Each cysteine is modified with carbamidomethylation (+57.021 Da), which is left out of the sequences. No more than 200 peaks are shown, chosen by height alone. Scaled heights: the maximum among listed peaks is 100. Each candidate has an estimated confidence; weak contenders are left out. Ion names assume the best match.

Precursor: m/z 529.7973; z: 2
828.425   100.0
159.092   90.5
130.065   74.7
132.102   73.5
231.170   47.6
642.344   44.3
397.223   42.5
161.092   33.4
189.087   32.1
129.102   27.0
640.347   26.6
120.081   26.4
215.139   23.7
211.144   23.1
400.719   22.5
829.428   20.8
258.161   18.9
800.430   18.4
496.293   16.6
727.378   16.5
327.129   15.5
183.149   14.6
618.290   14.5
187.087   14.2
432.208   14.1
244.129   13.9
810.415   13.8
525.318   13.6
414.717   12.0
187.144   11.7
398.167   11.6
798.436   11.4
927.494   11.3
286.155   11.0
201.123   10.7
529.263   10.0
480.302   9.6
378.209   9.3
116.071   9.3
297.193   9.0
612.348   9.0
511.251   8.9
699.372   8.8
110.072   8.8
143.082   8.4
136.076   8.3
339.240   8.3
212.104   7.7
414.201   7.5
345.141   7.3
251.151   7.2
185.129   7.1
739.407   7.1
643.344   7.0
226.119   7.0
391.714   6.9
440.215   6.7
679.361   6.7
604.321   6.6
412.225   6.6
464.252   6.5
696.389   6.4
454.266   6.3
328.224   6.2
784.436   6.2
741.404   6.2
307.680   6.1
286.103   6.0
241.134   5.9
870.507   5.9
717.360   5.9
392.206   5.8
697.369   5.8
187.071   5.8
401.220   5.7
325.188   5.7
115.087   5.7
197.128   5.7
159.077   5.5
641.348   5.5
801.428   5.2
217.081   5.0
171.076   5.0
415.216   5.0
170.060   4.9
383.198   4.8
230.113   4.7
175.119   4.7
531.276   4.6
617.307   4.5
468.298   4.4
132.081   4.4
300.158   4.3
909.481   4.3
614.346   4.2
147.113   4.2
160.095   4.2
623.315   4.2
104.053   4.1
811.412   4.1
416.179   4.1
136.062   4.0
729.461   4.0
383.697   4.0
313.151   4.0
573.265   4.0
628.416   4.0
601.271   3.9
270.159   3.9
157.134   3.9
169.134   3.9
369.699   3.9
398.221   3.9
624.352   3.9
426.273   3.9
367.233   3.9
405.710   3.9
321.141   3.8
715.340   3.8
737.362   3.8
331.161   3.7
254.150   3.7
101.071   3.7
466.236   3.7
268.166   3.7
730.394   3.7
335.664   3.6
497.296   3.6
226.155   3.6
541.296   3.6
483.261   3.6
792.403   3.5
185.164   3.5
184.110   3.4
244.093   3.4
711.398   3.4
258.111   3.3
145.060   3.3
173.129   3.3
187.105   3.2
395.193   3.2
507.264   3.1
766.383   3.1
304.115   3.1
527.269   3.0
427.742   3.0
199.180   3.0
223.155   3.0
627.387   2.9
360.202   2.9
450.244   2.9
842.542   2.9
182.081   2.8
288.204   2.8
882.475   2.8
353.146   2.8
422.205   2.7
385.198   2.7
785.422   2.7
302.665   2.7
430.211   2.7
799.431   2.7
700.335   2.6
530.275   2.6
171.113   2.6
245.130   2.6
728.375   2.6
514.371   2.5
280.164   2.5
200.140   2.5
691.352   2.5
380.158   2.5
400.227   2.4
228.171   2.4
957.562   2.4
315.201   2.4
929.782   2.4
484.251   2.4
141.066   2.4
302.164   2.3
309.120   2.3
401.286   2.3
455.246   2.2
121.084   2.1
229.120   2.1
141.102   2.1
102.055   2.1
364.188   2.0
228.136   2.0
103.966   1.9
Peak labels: 132.10 -> y1; 159.09 -> Imm-W; 160.10 -> Imm-W isotope; 161.09 -> a2; 171.08 -> b2-H2O; 189.09 -> b2; 231.17 -> y2; 286.10 -> b3-H2O; 304.12 -> b3; 313.15 -> internal SDK-H2O; 331.16 -> internal SDK; 339.24 -> internal KPI; 397.22 -> internal PIW; 405.71 -> b7-H2O++; 414.20 -> b4-H2O; 414.72 -> b7++; 415.22 -> b7++ isotope; 432.21 -> b4; 454.27 -> internal DKPI; 455.25 -> b8-H2O++; 464.25 -> b8++; 496.29 -> internal PIWV; 497.30 -> internal PIWV isotope; 511.25 -> b5-H2O; 525.32 -> internal KPIW; 627.39 -> y5; 642.34 -> b6; 643.34 -> b6 isotope; 800.43 -> a7; 801.43 -> a7 isotope; 810.42 -> b7-H2O; 811.41 -> b7-H2O isotope; 828.43 -> b7; 829.43 -> b7 isotope; 870.51 -> y7; 909.48 -> b8-H2O; 927.49 -> b8
Sequence: TSDKPIWVL, fairly high
Calculated mass: 1057.5808 Da
Explained intensity: 42%
Bond coverage: 6 of 8
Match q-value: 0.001
Protein match: Transcriptional modulator WTM1 (WTM1, Q12363)
Neutral mass: 1057.580 Da

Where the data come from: Sampled organism(s): Saccharomyces cerevisiae. Recorded for this sample: material: affinity-purified protein complexes from cell lysate; medium: YPD rich medium; time: grown to OD600 1.0; extract: anti-FLAG or IgG bead affinity purification, on-bead trypsin digest. Protease used: trypsin. Run on Q Exactive HF, fragmented with HCD.